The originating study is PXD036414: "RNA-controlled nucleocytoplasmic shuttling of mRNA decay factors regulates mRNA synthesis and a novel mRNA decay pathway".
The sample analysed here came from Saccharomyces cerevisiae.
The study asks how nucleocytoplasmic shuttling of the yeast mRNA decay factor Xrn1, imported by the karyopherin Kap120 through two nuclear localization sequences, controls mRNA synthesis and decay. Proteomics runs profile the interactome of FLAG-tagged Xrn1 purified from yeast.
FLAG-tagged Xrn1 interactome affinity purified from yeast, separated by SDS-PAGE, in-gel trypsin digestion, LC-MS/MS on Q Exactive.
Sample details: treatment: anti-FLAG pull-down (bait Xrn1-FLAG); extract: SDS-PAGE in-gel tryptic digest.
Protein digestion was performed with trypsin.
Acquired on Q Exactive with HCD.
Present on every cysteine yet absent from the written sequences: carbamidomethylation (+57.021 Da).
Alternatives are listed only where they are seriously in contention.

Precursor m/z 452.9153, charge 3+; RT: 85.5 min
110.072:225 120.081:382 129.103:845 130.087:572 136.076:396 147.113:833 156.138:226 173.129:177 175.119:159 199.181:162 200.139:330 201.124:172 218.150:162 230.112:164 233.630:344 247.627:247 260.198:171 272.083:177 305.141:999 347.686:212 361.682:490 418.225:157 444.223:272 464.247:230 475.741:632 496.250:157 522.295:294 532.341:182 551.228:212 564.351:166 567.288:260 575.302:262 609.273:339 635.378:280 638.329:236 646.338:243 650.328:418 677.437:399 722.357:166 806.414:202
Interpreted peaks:
ion	m/z
y1	147.113
y2	260.198
y4	522.295
y5	635.378
b4++	247.627
b5	609.273
b5++	305.141
b6	722.357
b6++	361.682
b7++	418.225
b8++	475.741
y1-H2O	129.103
y1-NH3	130.087
imm. H	110.072
imm. F	120.081
ID: ERAHDLLN[+0.9840]FIK (98%)
Error: +3.2 ppm
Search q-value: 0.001
Source protein: 5'-3' exoribonuclease 1 (XRN1, P22147)
Protein positions: 1282-1292
Protein's organism: Saccharomyces cerevisiae
Precursor neutral mass: 1355.724 Da
Stretches of unproven order: E1-H4